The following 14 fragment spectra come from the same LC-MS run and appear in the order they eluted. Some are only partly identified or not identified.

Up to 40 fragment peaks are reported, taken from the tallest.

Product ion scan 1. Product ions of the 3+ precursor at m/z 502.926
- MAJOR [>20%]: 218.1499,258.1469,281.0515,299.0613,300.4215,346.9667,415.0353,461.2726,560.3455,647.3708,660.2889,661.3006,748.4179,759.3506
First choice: KETEGDVTSVKDAK [firm]
Chemical formula: C62H107N17O26
Peak assignments:
218.1499  y2
258.1469  b2
461.2726  y4
560.3455  y5
647.3708  y6
660.2889  b6
748.4179  y7
759.3506  b7

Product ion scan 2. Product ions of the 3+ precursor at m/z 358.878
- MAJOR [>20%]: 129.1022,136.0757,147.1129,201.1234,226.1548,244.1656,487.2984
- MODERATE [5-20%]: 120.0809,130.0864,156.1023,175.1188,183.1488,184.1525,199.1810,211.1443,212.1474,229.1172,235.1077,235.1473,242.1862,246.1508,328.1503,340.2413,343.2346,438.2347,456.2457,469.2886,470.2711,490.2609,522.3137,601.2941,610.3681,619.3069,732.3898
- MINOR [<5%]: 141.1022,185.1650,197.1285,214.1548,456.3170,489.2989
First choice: KPETYLVPK [firm]
Chemical formula: C51H83N11O14
Peak assignments:
129.1022  y1-H2O
130.0864  y1-NH3
136.0757  imm(Y)
147.1129  y1
226.1548  b2
244.1656  y2
328.1503  int(PET)
343.2346  y3
438.2347  b4-H2O
456.2457  b4
456.3170  y4
601.2941  b5-H2O
619.3069  b5
732.3898  b6

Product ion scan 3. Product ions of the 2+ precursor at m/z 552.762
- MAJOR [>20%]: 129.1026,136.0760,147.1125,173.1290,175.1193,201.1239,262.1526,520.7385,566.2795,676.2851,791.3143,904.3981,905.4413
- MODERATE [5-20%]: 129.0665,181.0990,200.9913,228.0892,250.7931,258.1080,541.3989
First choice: SLIDPDSDSR [firm]
Chemical formula: C44H73N13O20
Peak assignments:
173.1290  a2
175.1193  y1
201.1239  b2
262.1526  y2
676.2851  y6
791.3143  y7
904.3981  y8

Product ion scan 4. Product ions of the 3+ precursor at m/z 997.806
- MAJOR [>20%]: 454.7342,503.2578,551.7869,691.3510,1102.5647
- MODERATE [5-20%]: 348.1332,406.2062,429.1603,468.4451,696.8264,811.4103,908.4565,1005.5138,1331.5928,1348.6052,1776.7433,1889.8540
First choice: IHPQSQPQEDTSPESDIPPPPNSSPPGR [good]
Chemical formula: C127H195N37O47
Peak assignments:
406.2062  y8^2+
429.1603  int(PESD)
454.7342  y9^2+
503.2578  y10^2+
551.7869  y11^2+
691.3510  b6
811.4103  y8
908.4565  y9
1005.5138  y10
1102.5647  y11
1331.5928  b12-NH3
1348.6052  b12
1776.7433  b16
1889.8540  b17

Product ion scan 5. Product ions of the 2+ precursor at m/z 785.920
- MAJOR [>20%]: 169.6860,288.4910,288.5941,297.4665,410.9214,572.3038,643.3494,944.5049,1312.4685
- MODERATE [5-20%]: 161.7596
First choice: LESPTVSTLAPPSSGK [tentative]
Peak assignments:
572.3038  y6
643.3494  y7
944.5049  y10

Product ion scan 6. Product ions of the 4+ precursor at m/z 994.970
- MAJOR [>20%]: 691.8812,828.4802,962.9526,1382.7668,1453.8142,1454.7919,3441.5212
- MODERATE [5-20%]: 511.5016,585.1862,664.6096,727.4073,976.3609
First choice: SEMENQEQIEESKEQESSSGGSLAPTVQEPKDVLEK [tentative]
Peak assignments:
691.8812  y12^2+
727.4073  y13^2+
828.4802  y7
976.3609  b8
1382.7668  y12
1453.8142  y13

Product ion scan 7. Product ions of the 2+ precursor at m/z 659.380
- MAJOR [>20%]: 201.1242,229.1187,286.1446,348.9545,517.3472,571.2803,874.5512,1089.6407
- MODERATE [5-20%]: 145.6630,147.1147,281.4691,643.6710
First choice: VEGGTPLFTLRK [good]
Chemical formula: C60H100N16O17
Peak assignments:
147.1147  y1
201.1242  a2
229.1187  b2
286.1446  b3
517.3472  y4
874.5512  y7
1089.6407  y10

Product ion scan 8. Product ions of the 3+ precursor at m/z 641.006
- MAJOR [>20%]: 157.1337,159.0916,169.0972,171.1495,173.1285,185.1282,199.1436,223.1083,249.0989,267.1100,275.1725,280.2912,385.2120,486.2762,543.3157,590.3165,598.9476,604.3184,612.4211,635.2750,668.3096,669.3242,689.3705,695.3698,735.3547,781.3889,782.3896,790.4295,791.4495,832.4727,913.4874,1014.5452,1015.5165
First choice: VVAQGFSSANGITVSLDQK [good]
Chemical formula: C83H137N23O29
Peak assignments:
171.1495  a2
199.1436  b2
275.1725  y2
590.3165  y5
689.3705  b7
790.4295  y7

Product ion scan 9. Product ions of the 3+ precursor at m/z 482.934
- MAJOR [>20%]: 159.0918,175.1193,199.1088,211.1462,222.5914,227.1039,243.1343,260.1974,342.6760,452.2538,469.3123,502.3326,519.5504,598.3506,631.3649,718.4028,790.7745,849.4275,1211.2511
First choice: KNLIEMSELEIK [firm]
Chemical formula: C63H111N15O21S
Peak assignments:
243.1343  int(IE)
260.1974  y2
469.3123  b4
502.3326  y4
598.3506  b5
631.3649  y5
718.4028  y6
849.4275  y7

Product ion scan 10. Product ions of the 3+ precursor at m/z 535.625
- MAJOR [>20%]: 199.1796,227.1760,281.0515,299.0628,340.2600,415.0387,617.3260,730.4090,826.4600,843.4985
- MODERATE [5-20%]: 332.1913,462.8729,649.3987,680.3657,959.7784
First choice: LIFGDALLM[Oxidation]EPLEK [good]
Chemical formula: C74H121N15O22S
Peak assignments:
199.1796  a2
227.1760  b2
617.3260  b6
730.4090  b7
843.4985  b8

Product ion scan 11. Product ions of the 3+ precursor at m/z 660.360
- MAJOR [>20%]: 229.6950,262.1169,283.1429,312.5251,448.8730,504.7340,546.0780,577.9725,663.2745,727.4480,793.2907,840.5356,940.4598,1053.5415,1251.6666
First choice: QQQDYYLSILGPANIKK [tentative]
Peak assignments:
663.2745  b5
727.4480  y7
840.5356  y8

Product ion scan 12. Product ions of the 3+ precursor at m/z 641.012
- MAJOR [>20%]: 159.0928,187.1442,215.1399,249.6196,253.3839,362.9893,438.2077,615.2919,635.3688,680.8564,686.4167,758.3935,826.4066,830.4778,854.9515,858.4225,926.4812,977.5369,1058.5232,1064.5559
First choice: KWSIENVSFGSGGALLQK [good]
Chemical formula: C87H137N23O26
Peak assignments:
159.0928  imm(W)
686.4167  y7
758.3935  b6
830.4778  y9
926.4812  b8-H2O
977.5369  y10
1064.5559  y11

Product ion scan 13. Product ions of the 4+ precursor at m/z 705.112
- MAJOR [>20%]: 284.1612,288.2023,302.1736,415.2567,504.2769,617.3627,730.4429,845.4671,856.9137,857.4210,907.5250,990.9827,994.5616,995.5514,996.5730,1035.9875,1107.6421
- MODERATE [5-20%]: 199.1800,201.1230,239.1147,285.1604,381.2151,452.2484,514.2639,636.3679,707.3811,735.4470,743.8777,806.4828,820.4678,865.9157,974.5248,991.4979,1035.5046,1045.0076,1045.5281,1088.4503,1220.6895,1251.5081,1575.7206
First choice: QQKEPLIYESDRDGAIEDIITDLR [good]
Chemical formula: C121H197N33O44
Peak assignments:
239.1147  b2-H2O
288.2023  y2
504.2769  y4
514.2639  b4
617.3627  y5
707.3811  b6-NH3
730.4429  y6
820.4678  b7-NH3
845.4671  y7
856.9137  b15-H2O^2+
857.4210  b15-NH3^2+
865.9157  b15^2+
974.5248  y8
990.9827  y17^2+
1035.5046  b18-H2O^2+
1035.9875  b18-NH3^2+

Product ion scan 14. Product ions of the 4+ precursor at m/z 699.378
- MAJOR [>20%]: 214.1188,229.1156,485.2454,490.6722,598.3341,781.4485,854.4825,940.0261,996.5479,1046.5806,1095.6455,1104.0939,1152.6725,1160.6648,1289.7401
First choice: GISSMLDVNGLFSLAHITQLVLSHNK [tentative]
Peak assignments:
214.1188  int(VN)
485.2454  y4
598.3341  y5
854.4825  y15^2+
996.5479  y18^2+
1152.6725  y10
1289.7401  y11

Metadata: Organism: Mus musculus. Protease used: trypsin. Spectra from Orbitrap Exploris 480, fragmentation method HCD.